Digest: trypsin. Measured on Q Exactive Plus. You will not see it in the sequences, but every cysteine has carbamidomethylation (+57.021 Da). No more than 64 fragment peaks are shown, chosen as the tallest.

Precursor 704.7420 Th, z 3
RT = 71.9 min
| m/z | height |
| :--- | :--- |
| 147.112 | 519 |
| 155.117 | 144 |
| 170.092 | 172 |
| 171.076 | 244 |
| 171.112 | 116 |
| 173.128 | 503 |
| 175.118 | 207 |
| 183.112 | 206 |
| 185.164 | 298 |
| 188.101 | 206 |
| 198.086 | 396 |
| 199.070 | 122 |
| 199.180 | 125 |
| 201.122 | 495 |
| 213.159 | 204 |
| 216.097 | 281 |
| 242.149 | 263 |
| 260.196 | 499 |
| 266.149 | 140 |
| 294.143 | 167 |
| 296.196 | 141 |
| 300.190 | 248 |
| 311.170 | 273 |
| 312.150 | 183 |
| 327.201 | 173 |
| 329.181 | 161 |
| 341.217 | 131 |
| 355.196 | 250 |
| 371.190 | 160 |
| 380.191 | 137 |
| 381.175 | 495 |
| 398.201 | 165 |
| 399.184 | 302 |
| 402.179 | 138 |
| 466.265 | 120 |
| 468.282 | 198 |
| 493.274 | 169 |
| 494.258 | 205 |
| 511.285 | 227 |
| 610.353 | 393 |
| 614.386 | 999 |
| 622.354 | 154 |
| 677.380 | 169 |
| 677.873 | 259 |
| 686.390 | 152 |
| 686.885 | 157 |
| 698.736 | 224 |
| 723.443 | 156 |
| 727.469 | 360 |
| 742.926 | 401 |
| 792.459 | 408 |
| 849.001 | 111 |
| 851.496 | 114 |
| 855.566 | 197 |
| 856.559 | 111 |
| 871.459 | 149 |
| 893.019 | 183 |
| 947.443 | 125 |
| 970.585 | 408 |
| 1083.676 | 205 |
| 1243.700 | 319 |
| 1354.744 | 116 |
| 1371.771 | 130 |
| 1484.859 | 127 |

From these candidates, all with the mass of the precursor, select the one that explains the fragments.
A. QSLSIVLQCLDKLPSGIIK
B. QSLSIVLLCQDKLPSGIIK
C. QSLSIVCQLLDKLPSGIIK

Answer: A

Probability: 0.99
Matched peaks: 147.112 -> y1, 171.112 -> internal GI, 173.128 -> internal SL-CO, 183.112 -> internal SL-H2O, 185.164 -> internal IV-CO, 188.101 -> a2, 198.086 -> b2-H2O, 199.070 -> b2-NH3, 201.122 -> internal SL, 213.159 -> internal IV, 216.097 -> b2, 242.149 -> internal LQ, 260.196 -> y2, 300.190 -> internal SIV, 311.170 -> b3-H2O, 312.150 -> b3-NH3, 329.181 -> b3, 341.217 -> internal VLQ, 355.196 -> internal LPSG, 398.201 -> b4-H2O, 399.184 -> b4-NH3, 402.179 -> internal LQC, 468.282 -> internal PSGII, 511.285 -> b5-H2O, 610.353 -> b6-H2O, 614.386 -> y6, 622.354 -> y11 2+, 677.380 -> y12-H2O 2+, 677.873 -> y12-NH3 2+, 686.390 -> y12 2+, 686.885 -> y12 2+ M+1, 698.736 -> p-H2O 3+, 723.443 -> b7-H2O, 727.469 -> y7, 742.926 -> y13 2+, 792.459 -> y14 2+, 849.001 -> y15 2+, 851.496 -> b8-H2O, 855.566 -> y8, 970.585 -> y9, 1083.676 -> y10, 1243.700 -> y11, 1354.744 -> y12-NH3, 1371.771 -> y12, 1484.859 -> y13